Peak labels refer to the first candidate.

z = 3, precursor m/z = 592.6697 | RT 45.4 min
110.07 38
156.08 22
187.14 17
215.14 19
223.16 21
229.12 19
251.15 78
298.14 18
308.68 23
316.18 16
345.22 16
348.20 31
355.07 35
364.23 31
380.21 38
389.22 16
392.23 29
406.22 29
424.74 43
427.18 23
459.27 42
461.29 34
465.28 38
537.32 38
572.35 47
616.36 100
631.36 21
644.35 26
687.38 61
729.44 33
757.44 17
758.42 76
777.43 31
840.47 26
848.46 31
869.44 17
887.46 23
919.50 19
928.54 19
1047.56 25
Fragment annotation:
616.36 → y5
251.15 → b2
424.74 → b8++
465.28 → b4
380.21 → b7-H2O++
110.07 → immonium H
461.29 → internal LPLH
729.44 → y6
848.46 → b8
364.23 → b3
348.20 → internal PLH
777.43 → b7
406.22 → y3
840.47 → y7-NH3
1047.56 → b10
308.68 → y5++
156.08 → y1
631.36 → b6-H2O
223.16 → a2
919.50 → b9
215.14 → internal LT
928.54 → y8
187.14 → internal LT-CO
316.18 → b6-H2O++
389.22 → b7++
Top candidate: LHLTPSQAAQLPLHLH (0.99)
PTMs: none
Calculated monoisotopic mass: 1774.9842 Da
Backbone bonds with an ion: 10 of 15
From protein: Mitochondrial mRNA pseudouridine synthase RPUSD3 (RPUSD3, Q6P087)
Position in protein: 298-313
Taxon: Homo sapiens
Order not fixed by the main ion series: L1-H2, P5-Q7, P12-L13, H14-L15

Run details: The sample was taken from Homo sapiens. Ions fragmented via HCD.